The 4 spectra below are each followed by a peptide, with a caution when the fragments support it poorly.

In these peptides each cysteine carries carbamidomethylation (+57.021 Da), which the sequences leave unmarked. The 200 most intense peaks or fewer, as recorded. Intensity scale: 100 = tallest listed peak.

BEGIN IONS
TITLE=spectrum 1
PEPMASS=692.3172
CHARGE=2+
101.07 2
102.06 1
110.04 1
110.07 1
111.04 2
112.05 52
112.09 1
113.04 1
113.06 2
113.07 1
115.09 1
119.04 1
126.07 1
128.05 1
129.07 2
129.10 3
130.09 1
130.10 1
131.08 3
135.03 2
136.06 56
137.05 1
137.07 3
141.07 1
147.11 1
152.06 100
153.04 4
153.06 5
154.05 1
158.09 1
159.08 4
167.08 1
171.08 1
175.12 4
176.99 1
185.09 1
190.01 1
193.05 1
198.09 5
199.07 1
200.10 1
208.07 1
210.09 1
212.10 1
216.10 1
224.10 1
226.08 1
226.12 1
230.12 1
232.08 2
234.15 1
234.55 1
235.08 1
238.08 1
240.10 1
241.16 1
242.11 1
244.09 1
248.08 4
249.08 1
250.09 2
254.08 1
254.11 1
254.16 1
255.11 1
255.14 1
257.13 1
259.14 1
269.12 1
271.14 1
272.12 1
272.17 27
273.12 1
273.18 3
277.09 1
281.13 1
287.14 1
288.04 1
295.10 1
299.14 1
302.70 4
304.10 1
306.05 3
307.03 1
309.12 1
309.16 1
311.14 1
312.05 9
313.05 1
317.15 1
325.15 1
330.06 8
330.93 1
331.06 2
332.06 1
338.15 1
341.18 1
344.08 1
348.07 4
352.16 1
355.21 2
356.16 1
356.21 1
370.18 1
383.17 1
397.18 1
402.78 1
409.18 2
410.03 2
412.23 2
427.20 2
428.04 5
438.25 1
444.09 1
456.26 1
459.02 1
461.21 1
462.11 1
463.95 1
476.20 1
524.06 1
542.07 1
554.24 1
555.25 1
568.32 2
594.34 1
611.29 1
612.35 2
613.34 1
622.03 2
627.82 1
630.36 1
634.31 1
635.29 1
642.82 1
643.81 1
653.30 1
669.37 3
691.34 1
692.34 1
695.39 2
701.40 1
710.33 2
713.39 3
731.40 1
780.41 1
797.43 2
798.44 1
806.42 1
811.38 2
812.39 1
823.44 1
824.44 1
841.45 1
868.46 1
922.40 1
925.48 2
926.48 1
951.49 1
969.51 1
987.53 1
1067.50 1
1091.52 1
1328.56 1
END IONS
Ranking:
  GTGTGAQTGVTT(ph)PR - 95%
PTMs: phosphorylation on T12
Molecular formula: C52H91N18O24P
Precursor error: +0.5 ppm
Bonds covered: 9 of 13
Identified fragments: {"272.17": "y2", "198.09": "b3-18", "175.12": "y1", "159.08": "b2", "131.08": "a2", "273.18": "y2 M+1", "713.39": "y7-98", "612.35": "y6-98", "101.07": "imm. Q", "427.20": "b6-18", "355.21": "y3-98", "811.38": "y7", "710.33": "y6", "356.16": "b5-18", "141.07": "b2-18", "216.10": "b3", "554.24": "y4", "922.40": "y8-17", "299.14": "b4-18", "255.14": "y2-17", "841.45": "y8-98", "112.09": "imm. R-17", "969.51": "y10-98", "317.15": "b4", "812.39": "y7 M+1", "653.30": "y5", "635.29": "y5-18", "397.18": "y7-18(2+)", "461.21": "y8-18(2+)", "158.09": "y1-17", "456.26": "y4-98", "1067.50": "y10", "254.16": "y2-18", "356.21": "y3-98 M+1"}

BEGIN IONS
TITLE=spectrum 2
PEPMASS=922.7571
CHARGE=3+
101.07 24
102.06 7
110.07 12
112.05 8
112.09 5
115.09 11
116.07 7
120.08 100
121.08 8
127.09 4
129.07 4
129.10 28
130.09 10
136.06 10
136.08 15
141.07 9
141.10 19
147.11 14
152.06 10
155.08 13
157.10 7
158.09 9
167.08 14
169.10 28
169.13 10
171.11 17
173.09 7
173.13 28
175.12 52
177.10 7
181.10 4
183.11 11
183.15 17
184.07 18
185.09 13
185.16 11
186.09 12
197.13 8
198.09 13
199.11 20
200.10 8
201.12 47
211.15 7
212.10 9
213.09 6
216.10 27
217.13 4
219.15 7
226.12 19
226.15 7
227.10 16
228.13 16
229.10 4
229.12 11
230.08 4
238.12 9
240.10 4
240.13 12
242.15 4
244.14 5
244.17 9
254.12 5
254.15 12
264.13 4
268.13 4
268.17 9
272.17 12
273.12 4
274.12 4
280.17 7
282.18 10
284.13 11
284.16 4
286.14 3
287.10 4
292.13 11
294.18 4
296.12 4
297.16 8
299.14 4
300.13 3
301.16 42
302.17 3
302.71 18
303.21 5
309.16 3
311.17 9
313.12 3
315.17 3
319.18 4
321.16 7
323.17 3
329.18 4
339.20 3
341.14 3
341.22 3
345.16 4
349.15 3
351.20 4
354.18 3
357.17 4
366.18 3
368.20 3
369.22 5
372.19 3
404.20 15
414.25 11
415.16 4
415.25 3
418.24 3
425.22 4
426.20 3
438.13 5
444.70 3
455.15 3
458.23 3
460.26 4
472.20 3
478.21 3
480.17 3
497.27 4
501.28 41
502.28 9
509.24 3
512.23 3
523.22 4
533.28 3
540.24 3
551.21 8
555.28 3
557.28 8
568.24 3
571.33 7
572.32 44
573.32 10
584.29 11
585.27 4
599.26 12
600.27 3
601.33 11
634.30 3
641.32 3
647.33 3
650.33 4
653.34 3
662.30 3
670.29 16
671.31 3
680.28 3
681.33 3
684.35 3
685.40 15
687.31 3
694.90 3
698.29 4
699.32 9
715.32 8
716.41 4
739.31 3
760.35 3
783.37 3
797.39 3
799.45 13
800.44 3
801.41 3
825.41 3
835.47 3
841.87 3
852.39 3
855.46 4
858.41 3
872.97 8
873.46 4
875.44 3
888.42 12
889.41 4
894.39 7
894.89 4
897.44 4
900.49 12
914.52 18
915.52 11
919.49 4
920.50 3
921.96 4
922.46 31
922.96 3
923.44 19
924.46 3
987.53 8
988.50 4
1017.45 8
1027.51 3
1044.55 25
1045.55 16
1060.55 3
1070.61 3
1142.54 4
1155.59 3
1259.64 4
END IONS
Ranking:
  ANNDGLFGSAIGSGFSQGSTNLASIGS(ph)R as its M+1 isotope - 90%
PTMs: phosphorylation on S27
Molecular formula: C112H178N35O45P
Bonds covered: 11 of 27
Identified fragments: {"120.08": "imm. F", "175.12": "y1", "572.32": "y6-98", "301.16": "y3-98", "501.28": "y5-98", "216.10": "internal GSA", "1044.55": "y11-98", "101.07": "imm. Q", "670.29": "y6", "1045.55": "y11-98 M+1", "685.40": "y7-98", "799.45": "y8-98", "198.09": "internal GSA-18", "599.26": "y5", "900.49": "y9-98", "186.09": "b2", "414.25": "y4-98", "292.13": "internal FGS", "573.32": "y6-98 M+1", "311.17": "internal TNL-18", "158.09": "a2", "502.28": "y5-98 M+1", "987.53": "y10-98", "121.08": "imm. F M+1", "715.32": "b7-17", "1017.45": "y21(2+)", "244.14": "y2-98", "112.09": "imm. R-17", "329.18": "internal TNL", "273.12": "internal SQG", "242.15": "internal AIG", "287.10": "internal NDG", "585.27": "b6", "1259.64": "y13-98", "415.16": "b4", "1142.54": "y11", "274.12": "internal FGS-18", "286.14": "internal DGL", "300.13": "b3", "349.15": "internal GSGF", "415.25": "y4-98 M+1", "455.15": "b5-17", "315.17": "internal IGSG", "568.24": "b6-17", "783.37": "y7", "512.23": "y4"}

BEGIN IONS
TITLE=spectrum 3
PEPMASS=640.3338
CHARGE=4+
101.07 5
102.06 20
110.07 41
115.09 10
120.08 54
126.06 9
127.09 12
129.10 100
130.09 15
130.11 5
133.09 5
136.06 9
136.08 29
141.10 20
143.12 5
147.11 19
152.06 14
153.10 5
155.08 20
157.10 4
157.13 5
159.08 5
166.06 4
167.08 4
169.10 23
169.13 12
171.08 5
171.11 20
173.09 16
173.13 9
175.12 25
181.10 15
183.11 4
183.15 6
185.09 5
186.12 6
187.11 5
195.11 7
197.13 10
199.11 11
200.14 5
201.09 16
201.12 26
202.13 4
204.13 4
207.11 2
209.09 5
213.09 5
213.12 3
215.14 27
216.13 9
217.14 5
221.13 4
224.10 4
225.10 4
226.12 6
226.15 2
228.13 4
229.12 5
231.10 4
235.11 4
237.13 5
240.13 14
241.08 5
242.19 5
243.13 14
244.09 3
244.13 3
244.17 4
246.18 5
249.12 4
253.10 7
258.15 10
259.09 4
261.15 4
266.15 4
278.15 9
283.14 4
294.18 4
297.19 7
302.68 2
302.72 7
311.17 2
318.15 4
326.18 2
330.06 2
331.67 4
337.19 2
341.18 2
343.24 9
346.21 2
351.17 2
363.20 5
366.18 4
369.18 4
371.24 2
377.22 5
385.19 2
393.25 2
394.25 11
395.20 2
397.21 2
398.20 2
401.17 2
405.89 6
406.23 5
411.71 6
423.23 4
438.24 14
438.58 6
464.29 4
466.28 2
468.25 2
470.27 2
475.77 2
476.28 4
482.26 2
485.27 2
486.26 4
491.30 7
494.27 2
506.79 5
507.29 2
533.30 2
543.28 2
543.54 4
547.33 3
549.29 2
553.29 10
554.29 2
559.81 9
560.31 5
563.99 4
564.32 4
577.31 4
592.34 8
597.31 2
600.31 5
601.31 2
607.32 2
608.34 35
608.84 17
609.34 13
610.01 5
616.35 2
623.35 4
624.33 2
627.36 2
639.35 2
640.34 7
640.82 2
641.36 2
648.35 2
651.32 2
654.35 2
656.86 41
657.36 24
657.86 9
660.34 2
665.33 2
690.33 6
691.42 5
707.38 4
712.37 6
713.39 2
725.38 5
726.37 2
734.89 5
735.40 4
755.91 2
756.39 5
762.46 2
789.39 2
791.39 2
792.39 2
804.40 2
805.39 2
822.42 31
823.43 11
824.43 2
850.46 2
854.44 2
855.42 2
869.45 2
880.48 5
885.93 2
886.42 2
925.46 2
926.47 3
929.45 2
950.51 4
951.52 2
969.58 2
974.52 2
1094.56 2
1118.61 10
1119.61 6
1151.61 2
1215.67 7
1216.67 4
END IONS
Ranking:
  SKT(ph)PPVVASTPTPPPAKPTAPSHGR - 85%
  SKTPPVVAST(ph)PTPPPAKPTAPSHGR - 5%
PTMs: phosphorylation on T3
Molecular formula: C110H181N32O36P
Precursor error: +0.3 ppm
Bonds covered: 15 of 24
Identified fragments (first sequence): {"656.86": "y13(2+)", "110.07": "imm. H", "608.34": "y12(2+)", "822.42": "y8", "175.12": "y1", "657.36": "y13(2+) M+1", "608.84": "y12(2+) M+1", "240.13": "internal VAS-18", "438.24": "y13(3+)", "609.34": "y12(2+) M+2", "823.43": "y8 M+1", "199.11": "b2-17", "394.25": "internal PPAK", "258.15": "internal VAS", "553.29": "y5", "1118.61": "y11", "559.81": "y11(2+)", "657.86": "y13(2+) M+2", "216.13": "b2", "592.34": "b6-98", "297.19": "internal PAK", "1215.67": "y12", "1119.61": "y11 M+1", "405.89": "y12(3+)", "438.58": "y13(3+) M+1", "411.71": "y8(2+)", "690.33": "b6", "691.42": "b7-98", "725.38": "y7", "363.20": "internal PPPA", "406.23": "y12(3+) M+1", "294.18": "internal PPV", "950.51": "y9", "707.38": "y14(2+)", "623.35": "b13-98(2+)", "1216.67": "y12 M+1", "266.15": "internal PPA", "464.29": "internal PPVVA", "648.35": "y13-17(2+)", "624.33": "y6", "397.21": "internal TPTP", "762.46": "b8-98", "341.18": "y10(3+)", "475.77": "y9(2+)", "554.29": "y5 M+1", "395.20": "b7(2+)", "929.45": "b9-18", "824.43": "y8 M+2", "789.39": "b7", "804.40": "y8-18", "346.21": "b7-98(2+)", "393.25": "internal PPVV", "805.39": "y8-17", "755.91": "y15(2+)"}

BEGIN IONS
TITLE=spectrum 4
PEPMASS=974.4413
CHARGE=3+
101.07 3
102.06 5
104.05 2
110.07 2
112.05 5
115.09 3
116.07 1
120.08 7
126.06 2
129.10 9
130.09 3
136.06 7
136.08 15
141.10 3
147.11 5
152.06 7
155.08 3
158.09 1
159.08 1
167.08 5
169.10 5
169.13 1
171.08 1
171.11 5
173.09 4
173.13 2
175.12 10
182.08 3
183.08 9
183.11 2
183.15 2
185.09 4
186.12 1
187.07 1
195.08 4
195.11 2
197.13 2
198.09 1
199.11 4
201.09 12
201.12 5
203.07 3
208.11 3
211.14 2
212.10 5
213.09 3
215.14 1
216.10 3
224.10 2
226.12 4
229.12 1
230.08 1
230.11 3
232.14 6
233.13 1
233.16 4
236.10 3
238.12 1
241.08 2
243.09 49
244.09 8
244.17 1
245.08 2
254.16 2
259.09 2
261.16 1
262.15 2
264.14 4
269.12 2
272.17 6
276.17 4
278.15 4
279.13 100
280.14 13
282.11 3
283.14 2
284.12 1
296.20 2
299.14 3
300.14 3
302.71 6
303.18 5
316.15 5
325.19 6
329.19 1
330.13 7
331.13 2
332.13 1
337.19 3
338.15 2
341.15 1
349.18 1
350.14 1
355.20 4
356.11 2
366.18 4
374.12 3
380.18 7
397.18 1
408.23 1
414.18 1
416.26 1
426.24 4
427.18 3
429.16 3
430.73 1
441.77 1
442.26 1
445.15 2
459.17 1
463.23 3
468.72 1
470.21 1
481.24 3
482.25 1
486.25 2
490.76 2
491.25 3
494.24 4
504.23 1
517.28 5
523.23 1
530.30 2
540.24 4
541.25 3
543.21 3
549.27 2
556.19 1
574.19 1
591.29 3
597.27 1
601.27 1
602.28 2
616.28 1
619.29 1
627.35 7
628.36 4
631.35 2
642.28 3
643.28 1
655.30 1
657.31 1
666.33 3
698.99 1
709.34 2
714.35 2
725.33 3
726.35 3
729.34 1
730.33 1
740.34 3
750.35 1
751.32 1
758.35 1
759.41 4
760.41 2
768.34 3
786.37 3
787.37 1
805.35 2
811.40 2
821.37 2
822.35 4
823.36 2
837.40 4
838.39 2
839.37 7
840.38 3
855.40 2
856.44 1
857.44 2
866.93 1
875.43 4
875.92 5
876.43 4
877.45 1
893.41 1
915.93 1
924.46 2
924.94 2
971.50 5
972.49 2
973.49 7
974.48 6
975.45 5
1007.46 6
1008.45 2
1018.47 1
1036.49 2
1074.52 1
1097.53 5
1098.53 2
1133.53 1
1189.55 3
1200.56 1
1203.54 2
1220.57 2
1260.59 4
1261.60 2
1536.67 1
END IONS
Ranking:
  ISITAASDYPDTDNVYGS(ph)PDQTNLAGR - 40%
Identified fragments: {"136.08": "imm. Y", "175.12": "y1", "232.14": "y2", "971.50": "y9", "1097.53": "y11-98", "201.12": "b2", "303.18": "y3", "759.41": "y7", "1260.59": "y12-98", "101.07": "imm. Q", "486.25": "y9(2+)", "183.11": "b2-18", "1098.53": "y11-98 M+1", "296.20": "b3-18", "549.27": "y11-98(2+)", "1261.60": "y12-98 M+1", "173.13": "a2", "631.35": "y6", "760.41": "y7 M+1", "530.30": "y5", "416.26": "y4", "158.09": "y1-17", "856.44": "y8-18", "729.34": "y13(2+)"}

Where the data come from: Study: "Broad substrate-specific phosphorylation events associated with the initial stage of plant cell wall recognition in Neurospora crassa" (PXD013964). Taxonomy: Neurospora crassa. Digestion protease: trypsin. Instrument | Q Exactive.